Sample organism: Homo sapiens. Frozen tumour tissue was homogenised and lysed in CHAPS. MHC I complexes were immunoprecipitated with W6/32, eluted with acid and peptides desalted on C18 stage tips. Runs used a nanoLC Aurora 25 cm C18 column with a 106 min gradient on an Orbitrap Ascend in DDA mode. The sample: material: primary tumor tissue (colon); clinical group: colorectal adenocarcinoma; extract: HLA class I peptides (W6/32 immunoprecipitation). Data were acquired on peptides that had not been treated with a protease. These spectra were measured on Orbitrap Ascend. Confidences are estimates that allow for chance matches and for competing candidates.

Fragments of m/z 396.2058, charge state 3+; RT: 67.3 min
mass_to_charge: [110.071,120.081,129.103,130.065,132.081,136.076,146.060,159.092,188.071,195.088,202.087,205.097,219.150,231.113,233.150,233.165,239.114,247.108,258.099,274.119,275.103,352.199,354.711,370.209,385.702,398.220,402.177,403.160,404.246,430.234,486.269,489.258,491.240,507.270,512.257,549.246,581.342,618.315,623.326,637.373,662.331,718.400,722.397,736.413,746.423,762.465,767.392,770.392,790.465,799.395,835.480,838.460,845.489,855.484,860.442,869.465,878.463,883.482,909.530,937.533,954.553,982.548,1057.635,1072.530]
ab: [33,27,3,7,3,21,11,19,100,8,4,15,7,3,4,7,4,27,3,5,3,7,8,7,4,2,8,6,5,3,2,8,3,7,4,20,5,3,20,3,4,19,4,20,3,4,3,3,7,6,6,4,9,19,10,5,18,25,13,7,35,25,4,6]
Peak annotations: 233.150 y2 +TL; 370.209 y3 +H; 507.270 y4 +H; 352.199 y3-H2O; 489.258 y4-H2O; 878.463 y7-NH3; 274.119 b2-H2O; 275.103 b2-NH3; 402.177 b3-H2O; 403.160 b3-NH3; 549.246 b4-H2O; 662.331 b5-H2O; 799.395 b6-H2O; 398.220 int. FLH; 110.071 immonium H; 120.081 immonium F; 136.076 immonium Y
Matches:
- QYQFLHHTL: 90%
Intensity explained: 27%; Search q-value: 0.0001; From protein: Tyrosine-protein phosphatase non-receptor type 7 (PTPN7, P35236); Protein positions: 339-347